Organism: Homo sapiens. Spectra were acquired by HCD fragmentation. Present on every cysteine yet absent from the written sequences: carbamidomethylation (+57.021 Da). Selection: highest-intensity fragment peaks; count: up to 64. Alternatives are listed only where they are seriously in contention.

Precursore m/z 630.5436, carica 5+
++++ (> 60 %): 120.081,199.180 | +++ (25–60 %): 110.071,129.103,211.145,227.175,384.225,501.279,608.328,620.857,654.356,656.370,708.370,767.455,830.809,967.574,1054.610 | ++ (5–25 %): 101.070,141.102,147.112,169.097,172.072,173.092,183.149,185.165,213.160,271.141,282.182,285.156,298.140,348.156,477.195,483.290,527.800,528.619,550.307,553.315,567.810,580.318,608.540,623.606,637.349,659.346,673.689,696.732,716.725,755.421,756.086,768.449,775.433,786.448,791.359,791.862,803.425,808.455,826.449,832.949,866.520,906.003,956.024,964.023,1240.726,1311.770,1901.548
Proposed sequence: LPAEFTPAVHASLDKFLASVSTVLTSKYR 90%
Chemical formula: C145H230N36O42
Monoisotopic mass: 3147.6968 Da
Precursor error: -4.8 ppm
Intensity explained: 42%
Cleavages seen: 13 of 28
From protein: Hemoglobin subunit alpha (HBA1, P69905)
Position in protein: 114-142
Observed mass: 3147.682 Da
Order not shown by the fragments: L1-P2, E4-T6, P7-A11, S12-K15, F16-L17, S19-V20, S26-R29
Peak identities:
553.32  y4
654.36  y5
767.46  y6
384.23  y6++
866.52  y7
967.57  y8
1054.61  y9
527.80  y9++
620.86  y11++
656.37  y12++
786.45  y14++
830.81  y23+++
211.15  b2
282.18  b3
659.35  b6
567.81  b11++
637.35  y5-NH3
956.02  y17-NH3++
183.15  a2
298.14  internal-PAE
348.16  internal-AEF
110.07  imm H
120.08  imm F